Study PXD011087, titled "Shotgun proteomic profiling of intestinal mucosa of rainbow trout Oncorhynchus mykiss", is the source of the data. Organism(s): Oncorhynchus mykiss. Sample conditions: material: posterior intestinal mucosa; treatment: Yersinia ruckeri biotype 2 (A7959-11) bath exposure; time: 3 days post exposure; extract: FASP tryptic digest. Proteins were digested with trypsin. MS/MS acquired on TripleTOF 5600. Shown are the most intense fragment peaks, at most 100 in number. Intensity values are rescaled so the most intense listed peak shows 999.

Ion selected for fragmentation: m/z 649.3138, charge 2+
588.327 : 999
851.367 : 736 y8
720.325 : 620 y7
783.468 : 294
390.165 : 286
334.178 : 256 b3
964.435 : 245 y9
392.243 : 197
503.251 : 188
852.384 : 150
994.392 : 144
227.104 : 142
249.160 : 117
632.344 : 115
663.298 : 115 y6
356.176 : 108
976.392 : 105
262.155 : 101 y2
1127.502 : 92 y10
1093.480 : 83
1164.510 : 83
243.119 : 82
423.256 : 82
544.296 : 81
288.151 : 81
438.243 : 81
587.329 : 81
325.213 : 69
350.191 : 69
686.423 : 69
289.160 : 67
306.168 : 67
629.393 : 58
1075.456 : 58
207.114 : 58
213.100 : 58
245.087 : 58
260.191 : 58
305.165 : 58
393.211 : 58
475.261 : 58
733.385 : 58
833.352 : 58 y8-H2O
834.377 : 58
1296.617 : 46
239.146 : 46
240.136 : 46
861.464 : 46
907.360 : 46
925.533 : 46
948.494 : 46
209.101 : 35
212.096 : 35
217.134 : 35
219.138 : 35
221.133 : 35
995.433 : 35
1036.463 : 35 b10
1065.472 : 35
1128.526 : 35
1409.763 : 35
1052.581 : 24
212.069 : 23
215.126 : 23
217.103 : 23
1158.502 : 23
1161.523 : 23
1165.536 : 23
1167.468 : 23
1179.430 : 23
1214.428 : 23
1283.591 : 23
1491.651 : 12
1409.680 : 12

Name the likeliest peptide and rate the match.
GLYIMGGNTESR, confident

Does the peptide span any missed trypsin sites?
Missed sites: 0.

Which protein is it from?
Inosine/uridine-preferring nucleoside hydrolase domain-containing protein (GSONMT00042114001, A0A060XQF5), residues 216 to 227; number of other genes with the same peptide: 1.

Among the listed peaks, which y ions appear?
y2, y6, y7, y8, y9 and y10.